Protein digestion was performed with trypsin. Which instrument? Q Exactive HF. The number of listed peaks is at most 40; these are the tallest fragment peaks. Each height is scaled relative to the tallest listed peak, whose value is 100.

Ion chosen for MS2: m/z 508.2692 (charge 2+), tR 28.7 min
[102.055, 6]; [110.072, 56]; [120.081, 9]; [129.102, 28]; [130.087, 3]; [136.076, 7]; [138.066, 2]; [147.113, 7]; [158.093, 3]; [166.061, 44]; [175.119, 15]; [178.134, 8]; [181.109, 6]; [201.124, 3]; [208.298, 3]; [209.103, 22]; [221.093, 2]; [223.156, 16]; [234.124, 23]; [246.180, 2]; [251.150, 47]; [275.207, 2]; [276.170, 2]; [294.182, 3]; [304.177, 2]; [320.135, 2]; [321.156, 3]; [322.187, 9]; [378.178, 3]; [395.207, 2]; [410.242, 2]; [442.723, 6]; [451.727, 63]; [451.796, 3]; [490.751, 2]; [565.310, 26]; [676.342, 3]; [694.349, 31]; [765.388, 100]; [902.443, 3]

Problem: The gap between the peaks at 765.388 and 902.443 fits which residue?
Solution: Gap: 137.055 | Match: histidine (H) | Residue mass: 137.059

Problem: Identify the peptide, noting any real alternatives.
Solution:
1. IHAEGLGYR (99%)

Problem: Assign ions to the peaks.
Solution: y7+ 765.388, y8++ 451.727, imm. H 110.072, b2+ 251.150, y6+ 694.349, y5+ 565.310, int. HA 209.103, a2+ 223.156, y1+ 175.119, b3+ 322.187, imm. Y 136.076, int. HA-CO 181.109, y8-H2O++ 442.723, imm. E 102.055, y3-NH3+ 378.178, y1-NH3+ 158.093, y2-NH3+ 321.156, y8+ 902.443, y6-H2O+ 676.342, b3-H2O+ 304.177, int. GY 221.093, y3+ 395.207

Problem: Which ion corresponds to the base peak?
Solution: That peak, m/z 765.388, is y7+: the last 7 residues (AEGLGYR), charge 1+.

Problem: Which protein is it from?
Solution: Xylulose kinase (XYLB, O75191), residues 421 to 429.